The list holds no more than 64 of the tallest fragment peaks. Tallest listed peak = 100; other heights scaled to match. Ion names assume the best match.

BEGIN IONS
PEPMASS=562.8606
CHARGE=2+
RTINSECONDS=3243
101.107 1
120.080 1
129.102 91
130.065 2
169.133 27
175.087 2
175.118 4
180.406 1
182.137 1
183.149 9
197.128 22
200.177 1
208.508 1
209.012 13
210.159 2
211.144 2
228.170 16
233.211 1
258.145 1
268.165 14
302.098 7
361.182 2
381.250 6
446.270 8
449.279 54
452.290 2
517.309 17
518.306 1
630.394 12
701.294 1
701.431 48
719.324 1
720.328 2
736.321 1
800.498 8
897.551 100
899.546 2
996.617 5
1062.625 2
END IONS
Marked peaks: 897.551 (y9), 449.279 (y9++), 701.431 (y7), 169.133 (internal VP-CO), 197.128 (internal VP), 517.309 (y5), 228.170 (b2), 268.165 (internal PVA), 630.394 (y6), 800.498 (y8), 446.270 (y4), 381.250 (internal PVAL), 996.617 (y10), 175.118 (y1), 211.144 (b2-NH3), 452.290 (internal PVALA), 210.159 (b2-H2O), 101.107 (a1), 200.177 (a2)
Suggested sequence: KVPVALATVAR 99%
Formula: C51H93N15O13; Monoisotopic mass: 1123.7077 Da; Share of listed intensity explained: 71%; Bond coverage: 8 of 10; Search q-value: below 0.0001; From protein: FAD-dependent oxidoreductase (BSQ49_09185, A0A3S6QVU3); Location: 308-318

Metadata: Experimental condition: organism: Liquorilactobacillus hordei; strain: TMW 1.1822; material: whole culture cells; treatment: none (single culture); time: 10 hour; medium: water kefir medium. Cleaved with trypsin. Peptides were fragmented with HCD and the spectra were recorded on Q Exactive HF.